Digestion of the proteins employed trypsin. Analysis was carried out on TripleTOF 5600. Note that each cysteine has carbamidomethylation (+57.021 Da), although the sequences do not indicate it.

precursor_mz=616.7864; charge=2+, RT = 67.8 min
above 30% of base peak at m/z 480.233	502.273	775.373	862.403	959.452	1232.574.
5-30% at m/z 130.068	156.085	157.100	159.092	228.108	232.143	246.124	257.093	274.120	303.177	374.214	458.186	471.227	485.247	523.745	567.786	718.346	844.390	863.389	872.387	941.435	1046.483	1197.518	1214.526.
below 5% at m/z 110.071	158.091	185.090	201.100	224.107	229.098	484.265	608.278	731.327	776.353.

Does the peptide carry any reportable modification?
No, there is none to report.

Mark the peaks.
  158.09 y1-NH3
  159.09 imm. W
  185.09 internal SP
  232.14 y2
  246.12 a2
  274.12 b2
  303.18 y3
  374.21 y4
  458.19 internal PSGTD
  471.23 y10-H2O++
  480.23 y10++
  485.25 y5-NH3
  502.27 y5
  523.75 y11++
  608.28 parent-NH3++
  718.35 y7
  775.37 y8
  844.39 y9-H2O
  862.40 y9
  941.44 y10-H2O
  959.45 y10
  1046.48 y11

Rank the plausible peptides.
WSPSGTDQAAGR (confidence 0.99)

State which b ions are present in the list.
b2.

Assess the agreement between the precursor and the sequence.
The computed m/z is 616.7864; the error is therefore +0.1 ppm.